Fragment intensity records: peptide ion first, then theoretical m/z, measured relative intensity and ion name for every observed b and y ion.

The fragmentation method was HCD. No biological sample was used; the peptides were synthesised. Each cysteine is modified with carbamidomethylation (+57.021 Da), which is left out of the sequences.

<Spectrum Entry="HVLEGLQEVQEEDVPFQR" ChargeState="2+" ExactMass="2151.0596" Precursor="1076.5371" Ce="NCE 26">
<mass_to_charge>175.119 237.135 303.178 350.219 450.246 479.261 536.283 547.299 646.367 649.367 761.394 777.425 890.437 906.468 958.473 1005.536 1008.008 1019.479 1133.595 1147.538 1246.606 1262.638 1375.649 1391.680 1503.707 1506.707 1605.776 1616.792 1673.813 1802.856 1915.940</mass_to_charge>
<I>0.11 0.74 0.04 0.19 0.04 0.26 0.09 1.00 0.51 0.25 0.12 0.22 0.12 0.22 0.03 0.24 0.03 0.14 0.10 0.29 0.21 0.09 0.19 0.05 0.20 0.25 0.37 0.07 0.24 0.17 0.38</I>
<label>"y1" "b2" "y2" "b3" "y3" "b4" "b5" "y4" "y5" "b6" "y6" "b7" "y7" "b8" "y16²⁺" "b9" "y17²⁺" "y8" "b10" "y9" "y10" "b11" "y11" "b12" "y12" "b13" "b14" "y13" "y14" "y15" "y16"</label>
</Spectrum>

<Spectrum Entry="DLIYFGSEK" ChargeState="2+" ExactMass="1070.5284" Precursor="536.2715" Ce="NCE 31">
<mass_to_charge>147.113 229.118 276.155 342.202 363.187 420.209 422.216 567.277 730.341 843.425</mass_to_charge>
<I>0.03 0.54 0.05 0.11 0.06 0.20 0.01 0.43 1.00 0.54</I>
<label>"y1" "b2" "y2" "b3" "y3" "y4" "y7²⁺" "y5" "y6" "y7"</label>
</Spectrum>

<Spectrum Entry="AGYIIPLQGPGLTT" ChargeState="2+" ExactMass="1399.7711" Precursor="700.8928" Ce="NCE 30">
<mass_to_charge>120.066 221.113 292.129 405.213 488.271 518.297 545.293 615.350 673.352 786.436 856.493 883.488 996.572 1067.588 1180.672</mass_to_charge>
<I>0.09 0.16 0.86 1.00 0.21 0.16 0.29 0.03 0.10 0.02 0.03 0.86 0.06 0.02 0.02</I>
<label>"y1" "y2" "b3" "b4" "y5" "b5" "y6" "b6" "y7" "y8" "b8" "y9" "y10" "b11" "b12"</label>
</Spectrum>